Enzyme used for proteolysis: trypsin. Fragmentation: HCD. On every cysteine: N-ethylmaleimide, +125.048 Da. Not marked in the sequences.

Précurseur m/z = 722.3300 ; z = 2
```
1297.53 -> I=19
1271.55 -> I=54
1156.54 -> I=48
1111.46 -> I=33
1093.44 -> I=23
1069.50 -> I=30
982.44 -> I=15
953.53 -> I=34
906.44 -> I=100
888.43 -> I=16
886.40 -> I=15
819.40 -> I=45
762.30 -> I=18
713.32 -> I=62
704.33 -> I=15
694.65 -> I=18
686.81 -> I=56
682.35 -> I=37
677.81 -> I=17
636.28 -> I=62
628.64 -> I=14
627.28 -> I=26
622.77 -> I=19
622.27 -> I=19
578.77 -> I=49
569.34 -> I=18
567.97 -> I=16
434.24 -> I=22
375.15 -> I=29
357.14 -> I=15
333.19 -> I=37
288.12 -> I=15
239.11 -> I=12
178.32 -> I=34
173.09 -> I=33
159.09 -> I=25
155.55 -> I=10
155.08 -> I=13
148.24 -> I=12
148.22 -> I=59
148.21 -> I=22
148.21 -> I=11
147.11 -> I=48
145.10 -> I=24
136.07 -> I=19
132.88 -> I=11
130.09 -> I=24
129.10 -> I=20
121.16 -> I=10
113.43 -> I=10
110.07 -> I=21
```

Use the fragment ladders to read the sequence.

Precursor (2+) at m/z 722.3300: neutral mass 1442.645 Da.

y fragments, read from the C-terminus, starting with one water and one proton (19.018):
y1 147.11: +128.09 = K
y2 333.19: +186.08 = W
y3 434.24: +101.05 = T
y5 682.35: +248.11 = a mass that would fit F + T
y6 819.40: +137.05 = H
y7 906.44: +87.04 = S
y8 1069.50: +163.06 = Y
y9 1156.54: +87.04 = S
Remaining mass between the last y ion and MH+: 287.11 = a mass that would fit T + W

b ions read from the N-terminal end; the starting point is a proton (1.007):
b2 173.09: +172.08 = a mass that would fit A + T
b3 288.12: +115.03 = D
b4 375.15: +87.03 = S
b ion 762.30: +387.15 = a gap that this step does not resolve
b ion 1111.46: +349.16 = a mass that would fit W + Y
b ion 1297.53: +186.07 = W
How far from the last b ion to MH+ minus water? 128.11 = K

Combined: [172.08]DSYSH[248.11]TWK. These steps give only the mass of each gap.

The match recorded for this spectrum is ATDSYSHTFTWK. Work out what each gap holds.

Gap 172.08 -> AT (172.085)
Gap 248.11 -> TF (248.116)
Calculated mass 1442.647 Da; observed 1442.645 Da.

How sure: 99%
Fragment ions:
y1: 147.11
y2: 333.19
y3: 434.24
y5: 682.35
y6: 819.40
y7: 906.44
y8: 1069.50
y9: 1156.54
y9 2+: 578.77
y10: 1271.55
y10 2+: 636.28
y11 2+: 686.81
b2: 173.09
b3: 288.12
b4: 375.15
b7: 762.30
b10: 1111.46
b11: 1297.53
y1-H2O: 129.10
y1-NH3: 130.09
y7-H2O: 888.43
y10-H2O 2+: 627.28
y11-H2O 2+: 677.81
b2-H2O: 155.08
b4-H2O: 357.14
b10-H2O: 1093.44
a2: 145.10
precursor-H2O 2+: 713.32
internal HT: 239.11
imm(H): 110.07
imm(Y): 136.07
imm(W): 159.09